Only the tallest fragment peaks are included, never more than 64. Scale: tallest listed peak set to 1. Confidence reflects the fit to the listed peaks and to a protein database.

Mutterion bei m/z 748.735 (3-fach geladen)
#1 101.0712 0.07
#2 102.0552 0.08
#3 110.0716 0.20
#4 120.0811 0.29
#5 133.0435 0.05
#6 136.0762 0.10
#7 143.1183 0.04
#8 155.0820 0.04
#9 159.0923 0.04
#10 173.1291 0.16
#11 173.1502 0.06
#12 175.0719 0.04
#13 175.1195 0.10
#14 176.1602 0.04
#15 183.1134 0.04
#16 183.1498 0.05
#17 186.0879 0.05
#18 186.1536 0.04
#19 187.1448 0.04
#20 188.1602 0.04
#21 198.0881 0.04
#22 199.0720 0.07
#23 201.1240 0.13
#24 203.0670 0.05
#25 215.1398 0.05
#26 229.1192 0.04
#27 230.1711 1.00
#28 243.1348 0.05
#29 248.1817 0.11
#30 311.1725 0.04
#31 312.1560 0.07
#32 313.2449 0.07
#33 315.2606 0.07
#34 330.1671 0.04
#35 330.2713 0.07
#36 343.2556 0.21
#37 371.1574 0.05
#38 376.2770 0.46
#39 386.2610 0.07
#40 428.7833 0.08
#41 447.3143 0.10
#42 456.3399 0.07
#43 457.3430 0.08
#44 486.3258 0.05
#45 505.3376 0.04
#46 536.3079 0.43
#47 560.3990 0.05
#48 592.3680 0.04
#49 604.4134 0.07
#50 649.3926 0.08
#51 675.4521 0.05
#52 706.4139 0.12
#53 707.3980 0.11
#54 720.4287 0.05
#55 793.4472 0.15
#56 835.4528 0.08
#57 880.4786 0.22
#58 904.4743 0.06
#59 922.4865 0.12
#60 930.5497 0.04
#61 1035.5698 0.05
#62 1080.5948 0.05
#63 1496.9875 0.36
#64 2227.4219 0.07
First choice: DSFK(+229.16)QSLESLSSGLC(+57.02)K(+229.16)
Probability correct: 99%
Mods: a TMT 6/10/11-plex tag on K4, carbamidomethylation on C15 and a TMT 6/10/11-plex tag on K16
Calculated monoisotopic mass: 2243.1873 Da
Cleavages seen: 12 of 15
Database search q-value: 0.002
Protein: Lysine-specific demethylase 3B (KDM3B, Q7LBC6)
Species: Homo sapiens
Neutral mass: 2243.183 Da
Residues whose order the peaks leave open: D1-S2, F3-K4, S9-L10
Assignments: y1 376.2770; y2 536.3079; y3 649.3926; y4 706.4139; y5 793.4472; y6 880.4786; y8 1080.5948; b2 203.0670; b4 707.3980; b5 835.4528; b6 922.4865; b7 1035.5698; b6-H2O 904.4743; a2 175.0719; internal SLE-H2O 312.1560; internal SLE 330.1671; internal SFK(+229.16) 592.3680; internal SFK(+229.16)Q 720.4287; imm(Q) 101.0712; imm(E) 102.0552; imm(F) 120.0811; imm(C(cam)) 133.0435; whole tag 230.1711

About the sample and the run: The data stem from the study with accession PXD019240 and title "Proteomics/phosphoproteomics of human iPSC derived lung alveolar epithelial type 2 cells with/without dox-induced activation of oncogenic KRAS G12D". Derived from Homo sapiens. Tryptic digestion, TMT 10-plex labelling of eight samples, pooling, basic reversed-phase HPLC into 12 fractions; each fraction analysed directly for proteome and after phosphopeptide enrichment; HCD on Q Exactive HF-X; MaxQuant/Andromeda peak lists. Recorded for this sample: strain: iPSC line with NKX2-1 GFP and SFTPC tdTomato reporters; material: iPSC-derived alveolar epithelial type 2 cells; genotype: doxycycline-inducible KRAS G12D in AAVS1; extract: whole proteome; tmt mix: doxycycline vs vehicle. Cleavage enzyme: trypsin. Instrument used: Q Exactive HF-X. Charge deconvolution was applied to those fragments whose charge was readable.